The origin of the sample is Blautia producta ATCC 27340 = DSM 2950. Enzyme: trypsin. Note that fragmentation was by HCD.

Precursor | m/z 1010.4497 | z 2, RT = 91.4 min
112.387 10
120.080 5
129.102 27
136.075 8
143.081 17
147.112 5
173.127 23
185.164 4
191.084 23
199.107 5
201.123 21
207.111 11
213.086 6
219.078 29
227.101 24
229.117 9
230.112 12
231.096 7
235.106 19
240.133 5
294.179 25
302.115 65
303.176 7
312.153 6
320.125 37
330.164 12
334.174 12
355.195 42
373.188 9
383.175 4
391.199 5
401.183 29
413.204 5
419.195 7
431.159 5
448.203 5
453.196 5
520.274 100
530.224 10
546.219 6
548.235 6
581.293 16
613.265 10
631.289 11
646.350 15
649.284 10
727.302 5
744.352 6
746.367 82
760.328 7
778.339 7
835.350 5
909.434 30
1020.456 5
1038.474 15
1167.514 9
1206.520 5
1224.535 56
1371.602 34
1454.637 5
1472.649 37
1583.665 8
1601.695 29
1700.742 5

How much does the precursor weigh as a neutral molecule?
That works out to 2018.885 Da: (m/z − 1.00728) × 2.

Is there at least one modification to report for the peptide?
The answer is no.

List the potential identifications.
1) SMTVETFGEEYPEPEKF [0.99]

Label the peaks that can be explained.
294.179 is y2+, 520.274 is y4+, 746.367 is y6+, 909.434 is y7+, 1038.474 is y8+, 1167.514 is y9+, 1224.535 is y10+, 1371.602 is y11+, 1472.649 is y12+, 1601.695 is y13+, 219.078 is b2+, 320.125 is b3+, 419.195 is b4+, 548.235 is b5+, 649.284 is b6+, 1020.456 is y8-H2O+, 1206.520 is y10-H2O+, 1454.637 is y12-H2O+, 302.115 is b3-H2O+, 401.183 is b4-H2O+, 530.224 is b5-H2O+, 778.339 is b7-H2O+, 191.084 is a2+, 391.199 is a4+, 173.127 is int(TV-CO), 199.107 is int(PE-CO), 201.123 is int(TV), 213.086 is int(ET-H2O), 227.101 is int(PE), 229.117 is int(VE), 231.096 is int(ET), 312.153 is int(TVE-H2O), 330.164 is int(TVE), 355.195 is int(PEK), 453.196 is int(PEPE), 581.293 is int(PEPEK), 120.080 is Imm-F, 136.075 is Imm-Y

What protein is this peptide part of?
Peptidyl-prolyl cis-trans isomerase (GXM18_24480, A0ABX6JHR6), residues 156 to 172.

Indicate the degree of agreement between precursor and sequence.
m/z calculated: 1010.4482. Resulting error: +1.4 ppm.

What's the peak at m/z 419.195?
The identity of the m/z 419.195 peak is b4+: the first 4 residues (SMTV), charge 1+.

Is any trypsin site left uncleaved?
Yes; the enzyme missed 1, after K16.